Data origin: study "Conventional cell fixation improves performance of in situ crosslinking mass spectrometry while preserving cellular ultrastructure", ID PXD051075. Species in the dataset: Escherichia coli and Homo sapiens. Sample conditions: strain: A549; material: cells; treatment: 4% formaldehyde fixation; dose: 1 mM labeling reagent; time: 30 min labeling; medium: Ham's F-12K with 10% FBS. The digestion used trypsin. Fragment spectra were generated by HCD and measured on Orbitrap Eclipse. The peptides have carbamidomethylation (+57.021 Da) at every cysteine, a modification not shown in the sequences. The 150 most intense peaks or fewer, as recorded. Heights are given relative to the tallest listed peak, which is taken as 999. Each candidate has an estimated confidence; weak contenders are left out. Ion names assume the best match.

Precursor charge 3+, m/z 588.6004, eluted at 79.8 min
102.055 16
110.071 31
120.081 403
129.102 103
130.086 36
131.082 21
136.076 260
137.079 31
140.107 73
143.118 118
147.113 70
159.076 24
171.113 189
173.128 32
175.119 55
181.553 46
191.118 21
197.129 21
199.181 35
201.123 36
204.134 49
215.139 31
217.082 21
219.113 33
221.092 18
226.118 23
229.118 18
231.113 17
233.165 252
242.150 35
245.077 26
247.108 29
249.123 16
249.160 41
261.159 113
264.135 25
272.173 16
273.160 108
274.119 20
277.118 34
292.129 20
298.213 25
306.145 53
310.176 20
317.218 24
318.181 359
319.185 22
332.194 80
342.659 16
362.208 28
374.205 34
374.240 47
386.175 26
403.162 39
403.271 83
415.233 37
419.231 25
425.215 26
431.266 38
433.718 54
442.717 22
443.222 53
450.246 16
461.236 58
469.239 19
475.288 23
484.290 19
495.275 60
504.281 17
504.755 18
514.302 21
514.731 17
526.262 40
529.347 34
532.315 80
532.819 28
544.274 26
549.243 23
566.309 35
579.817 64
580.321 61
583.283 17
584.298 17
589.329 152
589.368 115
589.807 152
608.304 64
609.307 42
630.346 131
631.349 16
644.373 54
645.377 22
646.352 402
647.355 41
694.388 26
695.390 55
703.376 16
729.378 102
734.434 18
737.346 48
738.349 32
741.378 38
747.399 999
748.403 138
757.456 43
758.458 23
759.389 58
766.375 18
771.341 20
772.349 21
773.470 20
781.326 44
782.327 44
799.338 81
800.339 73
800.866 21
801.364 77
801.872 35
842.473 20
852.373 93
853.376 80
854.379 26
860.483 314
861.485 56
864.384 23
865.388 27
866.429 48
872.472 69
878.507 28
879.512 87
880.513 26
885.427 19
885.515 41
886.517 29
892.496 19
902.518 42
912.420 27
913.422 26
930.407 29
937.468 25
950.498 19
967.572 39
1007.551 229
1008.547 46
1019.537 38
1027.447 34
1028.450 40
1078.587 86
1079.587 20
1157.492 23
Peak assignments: 147.113 y_1 +K, 261.159 y_2 +N, 131.082 y_2^2+, 332.194 y_3 +A, 461.236 y_4 +E, 608.304 y_5 +F, 737.346 y_6 +E, 852.373 y_7 +D, 772.349 y_13^2+, 800.866 y_14^2+ +G, 221.092 b_2 +YG, 549.243 b_5 +GRD, 799.338 b_7 +YS, 912.420 b_8 +L, 1027.447 b_9 +D, 129.102 y_1-H2O, 130.086 y_1-NH3, 443.222 y_4-H2O, 781.326 b_7-H2O, 771.341 a_7, 102.055 immonium E, 120.081 immonium F, 136.076 immonium Y, 137.079 immonium Y isotope, 609.307 y_5 isotope, 738.349 y_6 isotope, 782.327 b_7-H2O isotope, 800.339 b_7 isotope, 853.376 y_7 isotope, 854.379 y_7 2nd isotope, 913.422 b_8 isotope, 1028.450 b_9 isotope
Rank 1: YGGRDYSLDEFEANK 0.99
Formula: C77H110N20O28 | Theoretical neutral mass: 1762.7798 Da | Precursor error: -0.3 ppm | Matched intensity: 23% | Bonds covered: 11 of 14 | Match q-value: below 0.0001 | Measured neutral mass: 1762.779 Da | Order not shown by the fragments: G3-D5, Y6-S7
Probably mixed in: VAFITGGGTGLGK (2+, m/z 589.33): 171.113 b_2, 204.134 y_2, 317.218 y_3, 318.181 b_3, 374.240 y_4, 431.266 b_4, 475.288 y_5, 532.315 b_5, 589.329 y_7, 646.352 b_7, 703.376 b_8, 747.399 y_9, 860.483 y_10, 1007.551 y_11, 1078.587 y_12